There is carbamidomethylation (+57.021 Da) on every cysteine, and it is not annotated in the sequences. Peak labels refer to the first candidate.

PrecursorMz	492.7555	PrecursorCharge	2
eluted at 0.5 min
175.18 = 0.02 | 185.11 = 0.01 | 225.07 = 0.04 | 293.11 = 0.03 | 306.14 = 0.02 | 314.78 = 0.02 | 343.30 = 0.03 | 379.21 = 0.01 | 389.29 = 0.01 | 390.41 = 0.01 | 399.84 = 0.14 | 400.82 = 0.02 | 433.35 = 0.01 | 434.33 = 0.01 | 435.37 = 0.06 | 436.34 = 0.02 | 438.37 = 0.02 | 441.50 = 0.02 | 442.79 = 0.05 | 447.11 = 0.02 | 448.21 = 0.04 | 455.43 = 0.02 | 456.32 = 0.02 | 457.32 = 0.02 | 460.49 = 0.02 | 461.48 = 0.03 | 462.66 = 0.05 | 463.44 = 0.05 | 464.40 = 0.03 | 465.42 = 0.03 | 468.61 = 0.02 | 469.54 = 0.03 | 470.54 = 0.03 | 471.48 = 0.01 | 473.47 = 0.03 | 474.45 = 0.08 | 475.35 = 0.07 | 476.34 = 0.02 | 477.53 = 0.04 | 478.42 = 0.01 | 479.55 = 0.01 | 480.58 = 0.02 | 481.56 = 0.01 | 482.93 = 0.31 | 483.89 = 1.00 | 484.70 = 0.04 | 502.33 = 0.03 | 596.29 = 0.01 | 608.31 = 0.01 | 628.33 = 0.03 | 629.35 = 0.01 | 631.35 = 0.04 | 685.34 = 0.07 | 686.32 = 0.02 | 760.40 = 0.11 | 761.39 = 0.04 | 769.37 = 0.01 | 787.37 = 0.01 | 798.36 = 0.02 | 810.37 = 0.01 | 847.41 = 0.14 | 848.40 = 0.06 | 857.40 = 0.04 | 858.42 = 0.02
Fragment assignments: y4 at 502.33, y5 at 631.35, y6 at 760.40, y7 at 847.41, b2 at 225.07, parent-H2O^2 at 483.89, y6+i at 761.39, y7+i at 848.40
Likeliest peptide: HSEEITLR [low, 50%]; HSEELTLR [low, 50%]

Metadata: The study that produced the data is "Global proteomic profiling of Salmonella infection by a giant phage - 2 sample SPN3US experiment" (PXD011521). Proteins were digested with trypsin. The instrument used was LTQ Orbitrap Velos. Low-resolution MS/MS; allow 0.5 m/z on fragment masses.